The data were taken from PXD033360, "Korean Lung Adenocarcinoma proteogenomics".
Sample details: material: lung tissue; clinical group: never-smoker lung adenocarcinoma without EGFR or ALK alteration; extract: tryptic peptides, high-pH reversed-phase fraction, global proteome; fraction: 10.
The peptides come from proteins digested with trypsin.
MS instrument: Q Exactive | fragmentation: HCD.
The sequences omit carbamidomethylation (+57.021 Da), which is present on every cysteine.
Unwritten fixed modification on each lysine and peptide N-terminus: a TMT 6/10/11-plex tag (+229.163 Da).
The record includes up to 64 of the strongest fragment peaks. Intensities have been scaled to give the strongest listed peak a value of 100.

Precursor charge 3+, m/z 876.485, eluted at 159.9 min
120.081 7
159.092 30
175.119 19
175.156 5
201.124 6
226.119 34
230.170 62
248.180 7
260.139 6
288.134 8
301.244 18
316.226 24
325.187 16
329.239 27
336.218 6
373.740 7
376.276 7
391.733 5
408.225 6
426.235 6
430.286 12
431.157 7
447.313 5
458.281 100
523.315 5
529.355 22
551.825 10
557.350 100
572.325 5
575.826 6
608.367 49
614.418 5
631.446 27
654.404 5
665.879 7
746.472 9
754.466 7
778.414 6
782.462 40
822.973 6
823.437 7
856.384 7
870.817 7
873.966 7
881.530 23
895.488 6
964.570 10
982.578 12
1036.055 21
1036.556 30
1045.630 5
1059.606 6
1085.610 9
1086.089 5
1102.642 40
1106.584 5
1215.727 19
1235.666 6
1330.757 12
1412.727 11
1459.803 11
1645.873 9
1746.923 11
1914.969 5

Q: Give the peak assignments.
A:
- 175.119: y1 +R
- 631.446: y3 +VK
- 316.226: y3 2+
- 746.472: y4 +D
- 373.740: y4 2+
- 1045.630: y7 +GLE
- 523.315: y7 2+
- 1102.642: y8 +G
- 551.825: y8 2+
- 1215.727: y9 +I
- 608.367: y9 2+
- 1330.757: y10 +D
- 665.879: y10 2+
- 1459.803: y11 +E
- 1645.873: y12 +W
- 823.437: y12 2+
- 1746.923: y13 +T
- 873.966: y13 2+
- 1036.055: y16 2+ +PQV
- 329.239: b1 +V
- 458.281: b2 +E
- 557.350: b3 +V
- 654.404: b4 +P
- 782.462: b5 +Q
- 881.530: b6 +V
- 982.578: b7 +T
- 1412.727: b10 +WED
- 614.418: y3-NH3
- 964.570: b7-H2O
- 301.244: a1
- 430.286: a2
- 529.355: a3
- 754.466: a5
- 870.817: precursor-NH3 3+
- 201.124: internal-VT
- 226.119: internal-PQ
- 260.139: internal-TW-CO
- 288.134: internal-TW
- 325.187: internal-VPQ
- 426.235: internal-PQVT
- 431.157: internal-WED
- 159.092: immonium W
- 230.170: intact tag
- 1036.556: y16 2+ isotope

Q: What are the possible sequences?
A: VEVPQVTWEDIGGLEDVKR (firm, 99%)

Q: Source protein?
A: Transitional endoplasmic reticulum ATPase (VCP, P55072), residues 469 to 487.

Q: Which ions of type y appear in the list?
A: y1, y3, y4, y7, y8, y9, y10, y11, y12, y13 and y16.

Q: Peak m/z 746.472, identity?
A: The ion observed at m/z 746.472 is y4. It represents the last 4 residues (DVKR), charge 1+.